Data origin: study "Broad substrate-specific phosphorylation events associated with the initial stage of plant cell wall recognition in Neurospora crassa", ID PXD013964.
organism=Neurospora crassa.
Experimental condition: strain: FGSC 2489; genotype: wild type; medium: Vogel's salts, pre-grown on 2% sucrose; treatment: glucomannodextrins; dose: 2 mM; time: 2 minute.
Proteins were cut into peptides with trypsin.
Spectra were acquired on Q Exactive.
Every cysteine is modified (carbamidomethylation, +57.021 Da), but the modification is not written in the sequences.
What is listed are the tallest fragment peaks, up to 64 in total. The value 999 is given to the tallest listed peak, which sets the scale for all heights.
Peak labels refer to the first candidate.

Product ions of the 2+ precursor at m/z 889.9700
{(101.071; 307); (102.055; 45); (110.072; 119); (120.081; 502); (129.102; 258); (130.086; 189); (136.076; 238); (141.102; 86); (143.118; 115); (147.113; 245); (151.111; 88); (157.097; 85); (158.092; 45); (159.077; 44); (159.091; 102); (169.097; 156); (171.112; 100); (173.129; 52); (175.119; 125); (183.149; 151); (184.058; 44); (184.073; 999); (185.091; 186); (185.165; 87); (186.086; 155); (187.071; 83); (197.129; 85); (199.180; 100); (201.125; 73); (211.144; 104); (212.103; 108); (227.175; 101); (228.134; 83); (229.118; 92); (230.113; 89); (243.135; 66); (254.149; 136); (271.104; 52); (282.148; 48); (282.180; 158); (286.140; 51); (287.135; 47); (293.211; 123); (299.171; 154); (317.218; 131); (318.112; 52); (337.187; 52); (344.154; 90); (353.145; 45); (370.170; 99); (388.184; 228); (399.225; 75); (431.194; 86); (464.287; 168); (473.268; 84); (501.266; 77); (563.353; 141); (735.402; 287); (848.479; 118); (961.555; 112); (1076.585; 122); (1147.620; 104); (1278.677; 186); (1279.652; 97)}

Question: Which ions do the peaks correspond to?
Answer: 147.113 [y1 +K], 317.218 [y3 +GI], 464.287 [y4 +F], 563.353 [y5 +V], 735.402 [y7 +GD], 848.479 [y8 +I], 961.555 [y9 +L], 1076.585 [y10 +D], 1147.620 [y11 +A], 1278.677 [y12 +M], 388.184 [b4], 501.266 [b5 +I], 129.102 [y1-H2O], 130.086 [y1-NH3], 185.091 [b2-H2O], 370.170 [b4-H2O], 473.268 [a5], 286.140 [internal-IGD], 287.135 [internal-TQG], 299.171 [internal-QGI], 318.112 [internal-MAD], 399.225 [internal-DLIG], 431.194 [internal-IMAD], 101.071 [imm Q], 120.081 [imm F]

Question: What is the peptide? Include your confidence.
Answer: TTQGIMADLIGDVFGIK
Confidence: 99%

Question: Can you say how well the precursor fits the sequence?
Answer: Theory gives m/z 889.9715; the error is then -1.7 ppm.

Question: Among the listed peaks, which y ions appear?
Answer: y1, y3, y4, y5, y7, y8, y9, y10, y11 and y12.

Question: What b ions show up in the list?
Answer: b4 and b5.